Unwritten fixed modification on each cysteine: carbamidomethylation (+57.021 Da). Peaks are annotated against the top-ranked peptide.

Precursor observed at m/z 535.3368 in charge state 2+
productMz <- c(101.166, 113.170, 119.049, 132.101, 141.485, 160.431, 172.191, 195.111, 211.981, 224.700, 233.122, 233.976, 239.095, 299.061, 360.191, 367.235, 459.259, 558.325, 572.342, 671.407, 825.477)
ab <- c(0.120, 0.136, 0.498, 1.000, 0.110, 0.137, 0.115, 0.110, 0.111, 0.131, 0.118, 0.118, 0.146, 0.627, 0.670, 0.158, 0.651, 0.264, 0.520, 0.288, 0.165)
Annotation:
m/z 132.101: y1 +I
m/z 360.191: b3 +VPY
m/z 459.259: b4 +V
m/z 558.325: b5 +V
m/z 671.407: b6 +L
m/z 825.477: b8 +PG
m/z 367.235: internal VLPG
m/z 572.342: internal PYVVL
Putative IDs:
- VPYVVLPGLI, firm
Intensity explained: 60%
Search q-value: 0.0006

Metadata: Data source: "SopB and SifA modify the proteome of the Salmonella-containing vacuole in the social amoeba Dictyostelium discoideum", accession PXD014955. Species listed for the study: Dictyostelium discoideum and Salmonella enterica subsp. enterica serovar Typhimurium str. 14028S. The sample: fraction: gel slice 1. Proteins were proteolysed with trypsin. Fragmentation was carried out by HCD, with Q Exactive as the instrument.